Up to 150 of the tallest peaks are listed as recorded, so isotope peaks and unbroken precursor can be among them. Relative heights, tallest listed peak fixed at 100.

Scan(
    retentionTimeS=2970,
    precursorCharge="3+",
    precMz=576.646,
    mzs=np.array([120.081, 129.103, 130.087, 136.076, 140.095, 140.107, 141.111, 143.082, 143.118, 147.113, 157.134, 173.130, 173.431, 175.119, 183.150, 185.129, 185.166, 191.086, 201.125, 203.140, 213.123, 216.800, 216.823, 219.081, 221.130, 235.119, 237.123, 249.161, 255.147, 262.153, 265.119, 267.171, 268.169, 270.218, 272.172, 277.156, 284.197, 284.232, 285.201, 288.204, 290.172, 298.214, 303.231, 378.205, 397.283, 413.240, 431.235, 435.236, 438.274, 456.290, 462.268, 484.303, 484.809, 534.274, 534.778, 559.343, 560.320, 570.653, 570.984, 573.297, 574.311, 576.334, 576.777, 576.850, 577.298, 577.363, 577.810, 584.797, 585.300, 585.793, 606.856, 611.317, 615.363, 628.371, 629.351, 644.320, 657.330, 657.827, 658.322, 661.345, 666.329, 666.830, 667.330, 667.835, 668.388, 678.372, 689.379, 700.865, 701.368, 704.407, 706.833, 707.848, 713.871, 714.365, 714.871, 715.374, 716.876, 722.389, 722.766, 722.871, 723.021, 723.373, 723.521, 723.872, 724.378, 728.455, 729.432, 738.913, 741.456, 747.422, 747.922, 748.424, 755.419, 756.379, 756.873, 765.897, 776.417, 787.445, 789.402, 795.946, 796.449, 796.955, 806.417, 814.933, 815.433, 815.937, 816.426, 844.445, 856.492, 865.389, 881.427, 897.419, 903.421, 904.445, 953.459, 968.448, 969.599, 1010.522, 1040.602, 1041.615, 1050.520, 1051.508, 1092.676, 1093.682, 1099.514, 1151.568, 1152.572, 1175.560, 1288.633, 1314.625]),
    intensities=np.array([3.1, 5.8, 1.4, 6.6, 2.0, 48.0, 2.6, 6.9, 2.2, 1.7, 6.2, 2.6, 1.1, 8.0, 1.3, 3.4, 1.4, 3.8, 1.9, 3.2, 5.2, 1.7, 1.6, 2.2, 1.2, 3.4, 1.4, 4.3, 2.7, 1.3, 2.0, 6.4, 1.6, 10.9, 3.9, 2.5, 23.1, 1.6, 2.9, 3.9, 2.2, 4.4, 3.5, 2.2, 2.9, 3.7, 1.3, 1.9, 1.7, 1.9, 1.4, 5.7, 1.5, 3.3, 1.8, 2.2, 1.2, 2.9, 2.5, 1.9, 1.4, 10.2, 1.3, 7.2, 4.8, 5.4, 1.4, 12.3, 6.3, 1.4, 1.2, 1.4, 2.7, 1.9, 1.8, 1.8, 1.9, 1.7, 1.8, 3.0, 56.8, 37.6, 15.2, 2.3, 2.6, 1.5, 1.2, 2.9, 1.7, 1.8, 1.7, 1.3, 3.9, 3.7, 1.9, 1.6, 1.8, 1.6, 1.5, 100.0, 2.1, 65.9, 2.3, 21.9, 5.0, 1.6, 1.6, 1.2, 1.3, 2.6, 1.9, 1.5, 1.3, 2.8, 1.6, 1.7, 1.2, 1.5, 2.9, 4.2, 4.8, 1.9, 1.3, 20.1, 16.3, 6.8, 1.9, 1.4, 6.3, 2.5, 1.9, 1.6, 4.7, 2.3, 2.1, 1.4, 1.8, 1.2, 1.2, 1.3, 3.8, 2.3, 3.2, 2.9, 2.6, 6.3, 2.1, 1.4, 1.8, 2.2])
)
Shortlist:
#1 VK[Propionyl]IYTFNQSRYPR (0.90)
Molecular formula: C80H122N22O21
Share of listed intensity explained: 62%
Backbone bonds with an ion: 9 of 12
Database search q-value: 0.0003
Protein's organism: Homo sapiens
Measured neutral mass: 1726.916 Da
Identified fragments: 120.081 [Imm-F]; 136.076 [Imm-Y]; 175.119 [y_1]; 237.123 [int YT-CO]; 249.161 [int IY-CO]; 255.147 [y_2-NH3]; 265.119 [int YT]; 267.171 [b_2-NH3]; 270.218 [int K[Propionyl]I-CO]; 272.172 [y_2]; 277.156 [int IY]; 284.197 [b_2]; 285.201 [b_2 isotope]; 298.214 [int K[Propionyl]I]; 378.205 [int IYT]; 397.283 [b_3]; 435.236 [y_3]; 534.274 [y_8 2+]; 534.778 [y_8 2+ isotope]; 574.311 [y_4-NH3]; 584.797 [y_9 2+]; 585.300 [y_9 2+ isotope]; 657.330 [y_10-H2O 2+]; 657.827 [y_10-H2O 2+ isotope]; 661.345 [y_5-NH3]; 666.329 [y_10 2+]; 666.830 [y_10 2+ isotope]; 667.330 [y_10 2+ 2nd isotope]; 667.835 [y_10 2+ 3rd isotope]; 678.372 [y_5]; 713.871 [y_11-H2O 2+]; 722.871 [y_11 2+]; 723.373 [y_11 2+ isotope]; 723.872 [y_11 2+ 2nd isotope]; 724.378 [y_11 2+ 3rd isotope]; 789.402 [y_6-NH3]; 814.933 [y_12 2+]; 815.433 [y_12 2+ isotope]; 815.937 [y_12 2+ 2nd isotope]; 1050.520 [y_8-NH3]; 1151.568 [y_9-NH3]; 1152.572 [y_9-NH3 isotope]; 1314.625 [y_10-NH3]

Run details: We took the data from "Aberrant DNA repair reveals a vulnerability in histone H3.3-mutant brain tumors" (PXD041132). The sample under study is from Homo sapiens. Total extracts run on SDS-PAGE; histone and SNAP-H3.3 bands excised, propionylated, trypsin digested, C8 StageTip cleaned; C18 nanoLC 50-min gradient, Q Exactive HF DDA top10. Recorded for this sample: strain: U2OS; material: cells (histone gel bands from total extract). The protease here was trypsin. The measurements used Q Exactive HF as the mass spectrometer and HCD for fragmentation.